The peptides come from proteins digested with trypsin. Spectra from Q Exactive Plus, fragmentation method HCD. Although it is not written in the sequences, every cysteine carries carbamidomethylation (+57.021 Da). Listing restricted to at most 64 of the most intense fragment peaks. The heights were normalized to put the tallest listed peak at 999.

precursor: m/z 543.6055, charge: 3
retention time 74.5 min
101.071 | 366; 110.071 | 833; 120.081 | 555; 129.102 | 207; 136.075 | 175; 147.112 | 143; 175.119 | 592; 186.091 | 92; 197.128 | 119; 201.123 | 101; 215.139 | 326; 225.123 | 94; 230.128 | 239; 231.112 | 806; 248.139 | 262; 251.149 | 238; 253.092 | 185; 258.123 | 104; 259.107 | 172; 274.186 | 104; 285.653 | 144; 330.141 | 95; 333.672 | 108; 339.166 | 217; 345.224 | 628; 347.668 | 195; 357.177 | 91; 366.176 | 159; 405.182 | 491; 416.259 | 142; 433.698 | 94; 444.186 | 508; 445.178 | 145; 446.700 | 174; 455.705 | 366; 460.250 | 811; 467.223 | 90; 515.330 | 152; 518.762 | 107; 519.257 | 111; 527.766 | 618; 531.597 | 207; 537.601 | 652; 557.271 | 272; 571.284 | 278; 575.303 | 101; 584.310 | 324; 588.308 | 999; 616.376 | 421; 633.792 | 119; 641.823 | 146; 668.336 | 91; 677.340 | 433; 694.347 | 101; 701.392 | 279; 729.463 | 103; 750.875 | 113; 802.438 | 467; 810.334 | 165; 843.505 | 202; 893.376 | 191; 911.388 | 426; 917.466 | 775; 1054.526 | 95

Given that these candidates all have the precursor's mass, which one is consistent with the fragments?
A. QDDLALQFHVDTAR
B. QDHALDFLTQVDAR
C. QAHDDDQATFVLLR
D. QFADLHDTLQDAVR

QFADLHDTLQDAVR (D). A count of matched b and y ions gives 2 for A, 5 for B, 2 for C and 14 for D.

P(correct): 99%
Matched peaks: 175.119 = y(1), 274.186 = y(2), 345.224 = y(3), 460.250 = y(4), 588.308 = y(5), 701.392 = y(6), 802.438 = y(7), 917.466 = y(8), 1054.526 = y(9), 527.766 = y(9)²⁺, 584.310 = y(10)²⁺, 641.823 = y(11)²⁺, 677.340 = y(12)²⁺, 750.875 = y(13)²⁺, 571.284 = y(5)-NH3, 285.653 = y(5)-H2O²⁺, 518.762 = y(9)-H2O²⁺, 519.257 = y(9)-NH3²⁺, 575.303 = y(10)-H2O²⁺, 668.336 = y(12)-H2O²⁺, 258.123 = b(2)-H2O, 259.107 = b(2)-NH3, 330.141 = b(3)-NH3, 444.186 = b(4)-H2O, 557.271 = b(5)-H2O, 347.668 = b(6)-H2O²⁺, 810.334 = b(7)-NH3, 405.182 = b(7)-H2O²⁺, 911.388 = b(8)-NH3, 455.705 = b(8)-H2O²⁺, 633.792 = b(11)-H2O²⁺, 101.071 = a(1), 248.139 = a(2), 537.601 = precursor-H2O³⁺, 197.128 = internal TL-H2O, 215.139 = internal TL, 251.149 = internal LH, 253.092 = internal HD, 357.177 = internal LQD, 366.176 = internal DLH, 467.223 = internal LHDT, 110.071 = H immonium, 120.081 = F immonium